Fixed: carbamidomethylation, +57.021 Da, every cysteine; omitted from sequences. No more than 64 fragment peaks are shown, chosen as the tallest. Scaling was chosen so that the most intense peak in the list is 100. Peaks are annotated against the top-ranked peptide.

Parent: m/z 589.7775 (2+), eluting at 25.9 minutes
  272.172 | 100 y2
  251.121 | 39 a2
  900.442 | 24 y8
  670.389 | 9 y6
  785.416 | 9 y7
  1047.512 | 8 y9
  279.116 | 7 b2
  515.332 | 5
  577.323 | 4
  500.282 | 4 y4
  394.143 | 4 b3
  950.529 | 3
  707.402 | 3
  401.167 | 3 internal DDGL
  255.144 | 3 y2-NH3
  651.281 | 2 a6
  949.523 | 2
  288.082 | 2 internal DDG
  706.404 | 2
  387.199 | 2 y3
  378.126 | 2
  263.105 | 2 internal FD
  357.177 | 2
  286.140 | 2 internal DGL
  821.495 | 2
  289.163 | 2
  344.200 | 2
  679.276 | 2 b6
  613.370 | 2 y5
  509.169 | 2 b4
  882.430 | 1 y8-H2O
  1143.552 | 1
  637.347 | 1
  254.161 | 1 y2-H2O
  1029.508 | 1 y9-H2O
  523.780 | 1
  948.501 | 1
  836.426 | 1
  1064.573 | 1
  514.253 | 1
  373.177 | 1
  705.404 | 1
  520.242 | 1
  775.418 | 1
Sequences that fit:
- MFDDGLIDPR | 0.99
Modified residues: none
Cleavages seen: 8 of 9
Protein: Acetyl-CoA carboxylase carboxyltransferase (accB, Q1DG59)
Position in protein: 498-507
Protein's organism: Myxococcus xanthus
Precursor neutral mass: 1177.540 Da
Order not fixed by the main ion series: P9-R10

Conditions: Taxon: Myxococcus xanthus DK 1622. Protein cleavage by trypsin. These are HCD spectra acquired on Orbitrap Exploris 480.